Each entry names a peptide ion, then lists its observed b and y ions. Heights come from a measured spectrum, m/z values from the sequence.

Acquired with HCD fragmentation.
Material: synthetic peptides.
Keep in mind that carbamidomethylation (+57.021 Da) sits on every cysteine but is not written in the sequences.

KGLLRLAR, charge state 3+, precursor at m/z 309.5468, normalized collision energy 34
628.425 / 1 (y5), 568.393 / 4 (b5), 515.341 / 1 (y4), 399.769 / 100 (y7^2), 371.258 / 7 (y6^2)
359.240 / 11 (y3), 314.716 / 6 (y5^2), 299.208 / 1 (b3), 284.700 / 1 (b5^2), 258.174 / 1 (y4^2)
246.156 / 5 (y2), 186.124 / 1 (b2), 175.119 / 24 (y1)

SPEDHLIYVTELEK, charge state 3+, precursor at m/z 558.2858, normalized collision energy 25
1054.520 / 4 (b9), 994.546 / 15 (y8), 955.452 / 17 (b8), 881.461 / 79 (y7), 793.409 / 35 (y13^2)
792.389 / 39 (b7), 744.883 / 44 (y12^2), 718.398 / 100 (y6), 699.351 / 14 (b12^2), 679.305 / 47 (b6)
619.330 / 75 (y5), 578.288 / 5 (b10^2), 566.221 / 21 (b5), 527.764 / 8 (b9^2), 518.282 / 11 (y4)
497.776 / 6 (y8^2), 478.230 / 21 (b8^2), 441.234 / 17 (y7^2), 396.698 / 25 (b7^2), 389.239 / 8 (y3)
359.703 / 3 (y6^2), 340.156 / 26 (b6^2), 310.169 / 8 (y5^2), 283.614 / 3 (b5^2), 276.155 / 4 (y2)
185.092 / 15 (b2), 147.113 / 22 (y1)

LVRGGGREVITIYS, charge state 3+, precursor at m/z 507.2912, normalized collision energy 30
707.912 / 36 (b13^2), 626.380 / 100 (b12^2), 569.838 / 53 (b11^2), 519.314 / 5 (b10^2), 483.245 / 1 (y4)
462.772 / 2 (b9^2), 413.238 / 1 (b8^2), 369.261 / 1 (b3), 348.717 / 1 (b7^2), 269.113 / 18 (y2)
213.160 / 1 (b2), 106.050 / 17 (y1)

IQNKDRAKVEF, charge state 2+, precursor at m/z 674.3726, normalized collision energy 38
1234.654 / 7 (y10), 1106.595 / 100 (y9), 1053.616 / 14 (b9), 992.552 / 25 (y8), 954.548 / 44 (b8)
864.457 / 31 (y7), 826.453 / 6 (b7), 755.416 / 9 (b6), 749.430 / 28 (y6), 617.831 / 17 (y10^2)
591.833 / 34 (b10^2), 553.801 / 16 (y9^2), 527.312 / 20 (b9^2), 477.778 / 38 (b8^2), 394.197 / 4 (y3)
356.193 / 7 (b3), 295.129 / 6 (y2), 242.150 / 50 (b2), 166.086 / 30 (y1)

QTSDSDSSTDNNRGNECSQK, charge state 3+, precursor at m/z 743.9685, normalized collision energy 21
1051.420 / 11 (y19^2), 1000.896 / 83 (y18^2), 957.380 / 26 (y17^2), 899.866 / 69 (y16^2), 856.350 / 76 (y15^2)
798.837 / 100 (y14^2), 755.321 / 50 (y13^2), 711.805 / 34 (y12^2), 661.281 / 24 (y11^2), 603.768 / 13 (y10^2)
546.746 / 9 (y9^2), 230.114 / 25 (b2)

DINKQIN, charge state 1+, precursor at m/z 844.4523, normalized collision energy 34
712.399 / 42 (b6), 616.341 / 11 (y5), 599.315 / 100 (b5), 502.298 / 23 (y4), 471.256 / 34 (b4)
374.203 / 6 (y3), 343.161 / 33 (b3), 246.145 / 5 (y2), 229.118 / 43 (b2), 133.061 / 17 (y1)

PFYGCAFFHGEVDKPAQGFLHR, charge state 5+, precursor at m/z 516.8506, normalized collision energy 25
828.395 / 8 (y21^3), 828.369 / 8 (b14^2), 779.372 / 15 (y20^3), 764.322 / 22 (b13^2), 757.410 / 7 (y6)
727.381 / 22 (y13^2), 725.018 / 75 (y19^3), 706.011 / 22 (y18^3), 696.281 / 20 (b6), 670.305 / 24 (b18^3)
657.274 / 14 (b11^2), 652.667 / 100 (y17^3), 628.988 / 47 (y16^3), 625.244 / 14 (b5), 579.966 / 44 (y15^3)
572.330 / 8 (y4), 530.943 / 54 (y14^3), 527.301 / 15 (y9^2), 485.256 / 17 (y13^3), 465.213 / 7 (b4)
463.254 / 81 (y8^2), 425.262 / 40 (y3), 414.727 / 8 (y7^2), 408.192 / 11 (b3), 351.870 / 8 (y9^3)
315.180 / 8 (y5^2), 312.178 / 33 (y2), 309.172 / 38 (y8^3), 286.669 / 8 (y4^2), 245.128 / 56 (b2)
213.135 / 5 (y3^2), 175.119 / 15 (y1), 156.593 / 3 (y2^2)

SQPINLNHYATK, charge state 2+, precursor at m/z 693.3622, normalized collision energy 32
1170.627 / 70 (y10), 1138.564 / 1 (b10), 1073.574 / 11 (y9), 1067.527 / 2 (b9), 960.490 / 52 (y8)
904.464 / 1 (b8), 846.447 / 14 (y7), 733.363 / 20 (y6), 653.362 / 1 (b6), 619.320 / 16 (y5)
585.817 / 100 (y10^2), 540.278 / 1 (b5), 537.291 / 9 (y9^2), 534.267 / 1 (b9^2), 482.261 / 12 (y4)
480.749 / 9 (y8^2), 426.235 / 1 (b4), 423.727 / 1 (y7^2), 319.198 / 9 (y3), 313.151 / 5 (b3)
248.160 / 12 (y2), 216.098 / 69 (b2), 147.113 / 9 (y1)

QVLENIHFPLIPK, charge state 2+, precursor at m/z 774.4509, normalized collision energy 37
1320.767 / 2 (y11), 1207.683 / 1 (y10), 1191.652 / 2 (b10), 981.515 / 6 (b8), 834.447 / 6 (b7)
714.455 / 3 (y6), 697.388 / 3 (b6), 584.304 / 4 (b5), 567.386 / 12 (y5), 491.261 / 1 (b8^2)
470.261 / 4 (b4), 417.727 / 1 (b7^2), 357.250 / 4 (y3), 341.218 / 4 (b3), 244.166 / 100 (y2)
228.134 / 15 (b2), 147.113 / 24 (y1)

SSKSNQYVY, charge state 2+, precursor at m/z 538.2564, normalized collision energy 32
901.441 / 4 (y7), 894.432 / 14 (b8), 795.363 / 60 (b7), 632.300 / 100 (b6), 504.241 / 8 (b5)
398.185 / 7 (b7^2), 390.198 / 2 (b4), 316.654 / 28 (b6^2), 303.166 / 5 (b3), 281.150 / 33 (y2)
252.624 / 2 (b5^2), 182.081 / 86 (y1), 175.071 / 6 (b2)

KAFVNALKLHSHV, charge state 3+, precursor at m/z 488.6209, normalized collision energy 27
1117.648 / 1 (y10), 1018.579 / 7 (y9), 904.536 / 4 (y8), 872.535 / 3 (b8), 833.499 / 7 (y7)
744.440 / 15 (b7), 720.415 / 26 (y6), 673.888 / 17 (b12^2), 668.380 / 100 (y12^2), 632.862 / 69 (y11^2)
631.356 / 19 (b6), 605.359 / 13 (b11^2), 592.320 / 32 (y5), 561.843 / 11 (b10^2), 560.319 / 11 (b5)
559.327 / 18 (y10^2), 509.793 / 17 (y9^2), 493.313 / 7 (b9^2), 479.236 / 25 (y4), 452.772 / 4 (y8^2)
446.276 / 4 (b4), 417.253 / 5 (y7^2), 360.711 / 11 (y6^2), 347.208 / 2 (b3), 342.177 / 20 (y3)
316.182 / 2 (b6^2), 296.664 / 9 (y5^2), 280.663 / 2 (b5^2), 255.145 / 23 (y2), 240.122 / 2 (y4^2)
200.139 / 6 (b2), 118.086 / 9 (y1)

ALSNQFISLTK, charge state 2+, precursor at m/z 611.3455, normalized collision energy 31
1037.563 / 100 (y9), 950.531 / 28 (y8), 836.488 / 28 (y7), 774.414 / 1 (b7), 708.429 / 61 (y6)
661.330 / 3 (b6), 575.827 / 3 (y10^2), 561.361 / 40 (y5), 519.285 / 2 (y9^2), 514.262 / 4 (b5)
475.769 / 2 (y8^2), 448.277 / 74 (y4), 418.747 / 2 (y7^2), 386.203 / 5 (b4), 361.245 / 15 (y3)
272.160 / 9 (b3), 248.160 / 33 (y2), 185.128 / 51 (b2), 147.113 / 15 (y1)

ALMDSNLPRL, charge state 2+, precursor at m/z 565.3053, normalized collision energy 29
1058.566 / 1 (y9), 945.482 / 100 (y8), 814.442 / 87 (y7), 745.355 / 3 (b7), 699.415 / 45 (y6)
632.271 / 2 (b6), 612.383 / 13 (y5), 529.787 / 3 (y9^2), 518.228 / 1 (b5), 499.758 / 1 (b9^2)
498.340 / 12 (y4), 473.245 / 9 (y8^2), 431.196 / 3 (b4), 385.256 / 41 (y3), 316.169 / 3 (b3)
288.203 / 2 (y2), 185.128 / 41 (b2), 132.102 / 1 (y1)

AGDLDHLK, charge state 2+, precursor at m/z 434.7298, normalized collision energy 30
797.415 / 100 (y7), 740.394 / 60 (y6), 625.367 / 48 (y5), 512.283 / 61 (y4), 399.211 / 73 (y7^2)
397.256 / 25 (y3), 370.701 / 31 (y6^2), 313.187 / 16 (y5^2), 260.197 / 22 (y2), 244.093 / 49 (b3)
147.113 / 58 (y1), 129.066 / 54 (b2)